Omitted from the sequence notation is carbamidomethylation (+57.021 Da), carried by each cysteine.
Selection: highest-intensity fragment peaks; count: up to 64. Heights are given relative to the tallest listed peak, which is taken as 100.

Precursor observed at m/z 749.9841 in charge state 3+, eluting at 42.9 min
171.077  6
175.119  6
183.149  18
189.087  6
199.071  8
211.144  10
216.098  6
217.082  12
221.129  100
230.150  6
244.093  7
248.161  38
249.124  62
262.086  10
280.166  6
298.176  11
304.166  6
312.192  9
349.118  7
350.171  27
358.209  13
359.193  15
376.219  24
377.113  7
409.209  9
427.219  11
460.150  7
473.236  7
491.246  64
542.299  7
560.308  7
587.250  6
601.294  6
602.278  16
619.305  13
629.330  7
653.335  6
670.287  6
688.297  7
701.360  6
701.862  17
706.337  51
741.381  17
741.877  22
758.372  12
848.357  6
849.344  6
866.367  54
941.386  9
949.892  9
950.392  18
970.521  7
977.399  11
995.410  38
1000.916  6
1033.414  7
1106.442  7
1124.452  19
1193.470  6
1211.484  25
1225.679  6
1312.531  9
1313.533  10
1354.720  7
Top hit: TFTPLSECTSEECSQN(+0.98)QTK
Match probability: 98%
Modifications: deamidation on N16 | Calculated mass: 2246.9307 Da | Precursor mass error: -0.1 ppm | Bonds covered: 13 of 18 | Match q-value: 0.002
Fragment annotation: 171.077 is TS-H2O internal, 183.149 is PL-CO internal, 189.087 is TS internal, 199.071 is SE-H2O internal, 211.144 is PL internal, 216.098 is SQ internal, 217.082 is SE internal, 221.129 is a2, 230.150 is y2-H2O, 244.093 is QN(+0.98) internal, 248.161 is y2, 249.124 is b2, 262.086 is CT internal, 280.166 is PLS-H2O internal, 298.176 is PLS internal, 312.192 is TPL internal, 349.118 is CTS internal, 350.171 is b3, 358.209 is y3-H2O, 359.193 is y3-NH3, 376.219 is y3, 377.113 is SEC internal, 427.219 is PLSE internal, 473.236 is y4-H2O, 491.246 is y4, 542.299 is b5-H2O, 560.308 is b5, 587.250 is PLSEC internal, 601.294 is y5-H2O, 602.278 is y5-NH3, 619.305 is y5, 629.330 is b6-H2O, 688.297 is PLSECT internal, 706.337 is y6, 758.372 is b7-H2O, 848.357 is y7-H2O, 849.344 is y7-NH3, 866.367 is y7, 941.386 is y16-NH3++, 949.892 is y16++, 950.392 is y16++ 13C, 977.399 is y8-H2O, 995.410 is y8, 1106.442 is y9-H2O, 1124.452 is y9, 1193.470 is y10-H2O, 1211.484 is y10, 1312.531 is y11, 1313.533 is y11 13C

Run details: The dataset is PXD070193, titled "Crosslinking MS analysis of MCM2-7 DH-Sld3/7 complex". The specimen is from Saccharomyces cerevisiae. BS3-crosslinked complex, glycerol gradient purified, acetone precipitated, reduced, alkylated, LysC/trypsin digested, C18 StageTip desalted, Superdex 30 SEC fractionated; nanoLC-MS/MS on Orbitrap Fusion Lumos. Experimental condition: run type: fraction series; material: purified MCM2-7 double hexamer-Sld3/Sld7 protein complex; treatment: BS3 crosslinking; dose: 5 mM BS3; extract: tryptic peptides, size exclusion enriched crosslinked peptides; fraction: SEC fraction 10. Digest: trypsin. Instrument of acquisition: Orbitrap Fusion Lumos.